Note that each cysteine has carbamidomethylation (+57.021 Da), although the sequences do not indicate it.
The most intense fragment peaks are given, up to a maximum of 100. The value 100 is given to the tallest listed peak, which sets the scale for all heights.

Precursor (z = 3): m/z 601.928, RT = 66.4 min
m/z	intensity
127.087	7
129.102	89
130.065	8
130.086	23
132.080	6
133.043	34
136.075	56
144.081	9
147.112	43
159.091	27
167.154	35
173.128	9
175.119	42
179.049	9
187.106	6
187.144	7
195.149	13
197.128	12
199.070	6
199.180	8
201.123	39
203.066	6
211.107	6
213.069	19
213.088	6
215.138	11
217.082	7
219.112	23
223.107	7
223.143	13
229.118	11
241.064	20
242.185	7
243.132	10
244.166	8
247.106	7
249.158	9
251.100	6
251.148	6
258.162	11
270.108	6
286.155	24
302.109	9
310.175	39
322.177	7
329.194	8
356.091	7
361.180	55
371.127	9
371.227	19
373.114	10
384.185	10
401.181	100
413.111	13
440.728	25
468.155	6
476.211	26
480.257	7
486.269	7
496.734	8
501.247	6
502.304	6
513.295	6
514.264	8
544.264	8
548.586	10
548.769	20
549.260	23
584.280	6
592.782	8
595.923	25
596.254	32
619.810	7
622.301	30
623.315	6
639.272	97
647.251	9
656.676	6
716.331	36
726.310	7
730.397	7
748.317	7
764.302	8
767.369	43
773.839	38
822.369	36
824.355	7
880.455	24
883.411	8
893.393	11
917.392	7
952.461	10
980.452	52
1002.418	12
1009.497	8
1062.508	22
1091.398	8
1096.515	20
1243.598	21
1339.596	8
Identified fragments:
mz,ion
175.12,y1+
361.18,y3+
476.21,y4+
639.27,y5+
767.37,y6+
384.19,y6++
880.46,y7+
440.73,y7++
1009.50,y8+
1096.52,y9+
548.77,y9++
1243.60,y10+
622.30,y10++
716.33,y12++
773.84,y13++
822.37,y14++
548.59,y14+++
373.11,b3+
286.16,y2-H2O+
496.73,y8-NH3++
356.09,b3-NH3+
413.11,b4-NH3+
133.04,a1+
595.92,p-H2O+++
596.25,p-NH3+++
199.07,internal SE-H2O
213.09,internal PN[Deamidated]
215.14,internal EI-CO
217.08,internal SE
242.19,internal IK
243.13,internal EI
270.11,internal PN[Deamidated]G
371.23,internal EIK
136.08,immonium Y
Candidate peptides: {"CPN[Deamidated]GMFSEIKYDGER": "99%"}
Modified residues: deamidation on N3; Elemental formula: C76H114N20O27S2; Calculated monoisotopic mass: 1802.7604 Da; Bonds covered: 12 of 14; Protein: DNA ligase 3 (LIG3, P49916); Position in protein: 499-513; Protein's organism: Homo sapiens; Neutral mass: 1802.762 Da; Stretches of unproven order: G4-M5, G13-E14

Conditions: Source organism: Homo sapiens. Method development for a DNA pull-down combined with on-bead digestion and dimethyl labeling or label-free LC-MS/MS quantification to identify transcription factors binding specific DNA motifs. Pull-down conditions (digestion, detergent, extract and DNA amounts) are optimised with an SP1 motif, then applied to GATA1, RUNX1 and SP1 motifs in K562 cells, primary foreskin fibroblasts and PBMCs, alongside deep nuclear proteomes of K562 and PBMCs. Recorded for this sample: strain: K562; treatment: none (nuclear proteome); extract: nuclear extract, FASP digest; method: label-free, SAX fractionation; fraction: SAX pH 3. Enzyme: trypsin. Fragmentation mode: HCD.